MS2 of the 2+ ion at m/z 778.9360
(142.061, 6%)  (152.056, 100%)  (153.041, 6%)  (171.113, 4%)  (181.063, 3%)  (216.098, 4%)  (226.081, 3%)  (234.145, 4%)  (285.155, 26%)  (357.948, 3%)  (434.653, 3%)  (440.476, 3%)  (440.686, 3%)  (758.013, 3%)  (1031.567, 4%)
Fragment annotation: 234.145: y2; 1031.567: y9; 171.113: b2; 285.155: b3
Sequence: VANIQSQLENLISK 0.90
Formula: C67H117N19O23 | Monoisotopic mass: 1555.8570 Da | Precursor mass error: +0.3 ppm | Explained intensity: 22% | Neutral mass: 1555.857 Da

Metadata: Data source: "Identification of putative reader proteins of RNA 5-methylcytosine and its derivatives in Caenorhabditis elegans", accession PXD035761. The sample was sourced from Caenorhabditis elegans. Enzyme: trypsin. MS used: Q Exactive. Fragment peaks have been charge-reduced to 1+ wherever their charge could be determined.